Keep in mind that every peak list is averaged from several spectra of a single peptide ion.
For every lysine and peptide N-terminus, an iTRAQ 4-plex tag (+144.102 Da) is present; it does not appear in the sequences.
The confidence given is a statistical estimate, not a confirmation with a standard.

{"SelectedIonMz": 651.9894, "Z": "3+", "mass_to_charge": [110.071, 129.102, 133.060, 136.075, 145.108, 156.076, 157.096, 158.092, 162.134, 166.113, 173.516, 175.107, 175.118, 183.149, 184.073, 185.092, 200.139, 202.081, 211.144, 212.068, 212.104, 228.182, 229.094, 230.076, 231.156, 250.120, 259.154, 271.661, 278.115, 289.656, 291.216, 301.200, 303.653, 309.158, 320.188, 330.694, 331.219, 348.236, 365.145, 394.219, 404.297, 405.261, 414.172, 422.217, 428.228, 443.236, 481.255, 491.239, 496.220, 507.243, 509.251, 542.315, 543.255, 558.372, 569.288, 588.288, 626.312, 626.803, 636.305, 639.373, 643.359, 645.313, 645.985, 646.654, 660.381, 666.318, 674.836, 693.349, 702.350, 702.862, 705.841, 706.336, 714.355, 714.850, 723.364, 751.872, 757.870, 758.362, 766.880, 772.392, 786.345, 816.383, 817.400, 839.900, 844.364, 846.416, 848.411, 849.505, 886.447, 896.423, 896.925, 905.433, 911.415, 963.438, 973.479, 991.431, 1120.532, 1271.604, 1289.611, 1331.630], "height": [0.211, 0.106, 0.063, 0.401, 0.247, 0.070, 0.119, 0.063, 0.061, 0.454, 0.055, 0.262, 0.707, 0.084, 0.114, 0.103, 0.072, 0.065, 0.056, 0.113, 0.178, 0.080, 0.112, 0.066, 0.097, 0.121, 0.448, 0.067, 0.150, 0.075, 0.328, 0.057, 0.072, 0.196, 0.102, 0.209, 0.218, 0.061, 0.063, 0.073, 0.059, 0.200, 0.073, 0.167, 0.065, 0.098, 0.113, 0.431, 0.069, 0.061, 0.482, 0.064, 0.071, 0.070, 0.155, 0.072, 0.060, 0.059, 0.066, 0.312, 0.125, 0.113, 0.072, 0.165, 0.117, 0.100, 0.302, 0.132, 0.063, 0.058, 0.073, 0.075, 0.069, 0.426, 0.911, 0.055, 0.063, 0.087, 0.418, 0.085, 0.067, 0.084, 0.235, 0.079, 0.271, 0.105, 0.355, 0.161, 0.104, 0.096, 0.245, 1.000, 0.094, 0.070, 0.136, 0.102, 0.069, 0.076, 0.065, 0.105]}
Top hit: NYSPPNFSNESIERR 99%
Modifications: only the fixed ones
Share of listed intensity explained: 58%
Bond coverage: 9 of 14
Order taken from the database: F7-E10, S11-E13
Matched peaks:
ion	m/z
imm. Y	136.075
whole tag	145.108
int. SP-CO	157.096
y1-NH3	158.092
y2^2	166.113
y1	175.118
int. SN-H2O	184.073
int. SP	185.092
int. SN	202.081
int. PN	212.104
a1	231.156
b1	259.154
int. PPN	309.158
y5^2	330.694
y2	331.219
a2	394.219
b2	422.217
y3-NH3	443.236
a3	481.255
b3-H2O	491.239
b3	509.251
int. PPNFS	543.255
y9^2	569.288
b4-H2O	588.288
y10^2	626.312
y10^2 M+1	626.803
y5-NH3	643.359
prec-H2O^3	645.985
y5	660.381
y11-NH3^2	666.318
y11^2	674.836
y12-H2O^2	714.355
y12-NH3^2	714.850
y12^2	723.364
y13-H2O^2	757.870
y13-NH3^2	758.362
y13^2	766.880
y6-NH3	772.392
b6	817.400
y14-NH3^2	839.900
y14^2	848.411
y7-NH3	886.447
y8-NH3	973.479
y11-NH3	1331.630

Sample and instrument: Species of origin: Plasmodium falciparum. Spectra were acquired by HCD fragmentation.